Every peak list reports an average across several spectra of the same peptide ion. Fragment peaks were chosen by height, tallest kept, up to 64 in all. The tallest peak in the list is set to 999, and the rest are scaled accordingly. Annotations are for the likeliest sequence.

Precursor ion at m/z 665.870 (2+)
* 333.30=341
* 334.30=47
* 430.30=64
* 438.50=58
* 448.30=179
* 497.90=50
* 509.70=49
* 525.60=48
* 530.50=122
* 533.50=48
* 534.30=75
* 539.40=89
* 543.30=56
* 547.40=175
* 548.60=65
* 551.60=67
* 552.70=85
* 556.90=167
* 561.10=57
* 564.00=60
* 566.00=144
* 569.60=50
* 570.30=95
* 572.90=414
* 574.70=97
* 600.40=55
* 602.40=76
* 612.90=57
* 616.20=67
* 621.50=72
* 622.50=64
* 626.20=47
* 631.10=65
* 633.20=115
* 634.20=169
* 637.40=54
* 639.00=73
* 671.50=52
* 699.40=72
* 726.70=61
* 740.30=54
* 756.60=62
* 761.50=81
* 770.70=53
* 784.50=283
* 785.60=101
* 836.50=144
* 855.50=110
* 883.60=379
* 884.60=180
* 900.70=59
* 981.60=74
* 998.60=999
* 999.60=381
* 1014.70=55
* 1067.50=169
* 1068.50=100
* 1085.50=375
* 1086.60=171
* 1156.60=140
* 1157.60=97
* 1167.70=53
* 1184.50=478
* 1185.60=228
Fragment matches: {"y3": 333.30, "y4-18": 430.30, "y4": 448.30, "y5": 547.40, "y5+i": 548.60, "b5": 570.30, "y10^2": 572.90, "y11^2": 637.40, "b6": 671.50, "y7": 761.50, "b7": 784.50, "b7+i": 785.60, "b8": 883.60, "b8+i": 884.60, "b9-17": 981.60, "b9": 998.60, "b9+i": 999.60, "y9-17": 1014.70, "b10": 1085.50, "b10+i": 1086.60, "b11-17": 1167.70, "b11": 1184.50, "b11+i": 1185.60}
Likeliest peptide: GEINRTIVDSVK - confident
Chemical formula: C56H99N17O20
Share of listed intensity explained: 61%
Protein match: NAD/NADP-dependent indole-3-acetaldehyde reductase (SPAC19G12.09, O13848)
Position in protein: 27-38
Protein's organism: Schizosaccharomyces pombe

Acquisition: Species: Schizosaccharomyces pombe. The peptide ions were fragmented by CID. MS2 resolution: low (0.5 m/z tolerance).